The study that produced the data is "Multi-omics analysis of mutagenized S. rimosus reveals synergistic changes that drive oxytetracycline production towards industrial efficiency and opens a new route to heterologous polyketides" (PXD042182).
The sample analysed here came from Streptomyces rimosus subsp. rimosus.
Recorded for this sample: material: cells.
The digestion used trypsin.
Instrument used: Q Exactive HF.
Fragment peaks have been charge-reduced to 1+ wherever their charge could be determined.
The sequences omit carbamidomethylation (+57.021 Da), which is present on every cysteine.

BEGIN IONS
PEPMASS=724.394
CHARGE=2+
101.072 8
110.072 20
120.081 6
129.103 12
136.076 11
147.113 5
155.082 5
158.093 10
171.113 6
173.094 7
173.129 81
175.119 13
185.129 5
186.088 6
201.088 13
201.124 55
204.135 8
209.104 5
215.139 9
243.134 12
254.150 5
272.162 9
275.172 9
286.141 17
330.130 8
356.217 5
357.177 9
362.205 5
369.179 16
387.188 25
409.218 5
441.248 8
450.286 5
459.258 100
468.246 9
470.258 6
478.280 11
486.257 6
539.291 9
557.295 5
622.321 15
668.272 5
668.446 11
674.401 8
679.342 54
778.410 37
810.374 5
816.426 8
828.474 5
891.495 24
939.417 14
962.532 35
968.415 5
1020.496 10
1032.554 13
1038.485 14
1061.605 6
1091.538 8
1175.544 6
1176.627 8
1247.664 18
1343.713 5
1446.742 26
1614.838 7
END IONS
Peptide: TVADVALVGYPSAGK
Confidence in the match: confident
Theoretical neutral mass: 1446.7718 Da | Share of listed intensity explained: 66% | Protein: GTPase Obg (obg, A0ABY3Z694) | Residues: 158-172 | Order not fixed by the main ion series: T1-V2
Fragment assignments: 147.113 [y1] | 204.135 [y2] | 275.172 [y3] | 362.205 [y4] | 459.258 [y5] | 622.321 [y6] | 679.342 [y7] | 778.410 [y8] | 891.495 [y9] | 962.532 [y10] | 1061.605 [y11] | 1176.627 [y12] | 1247.664 [y13] | 201.124 [b2] | 272.162 [b3] | 387.188 [b4] | 486.257 [b5] | 557.295 [b6] | 129.103 [y1-H2O] | 441.248 [y5-H2O] | 254.150 [b3-H2O] | 369.179 [b4-H2O] | 468.246 [b5-H2O] | 173.129 [a2] | 171.113 [internal VA] | 185.129 [internal AL] | 286.141 [internal VAD] | 357.177 [internal ADVA] | 136.076 [imm. Y]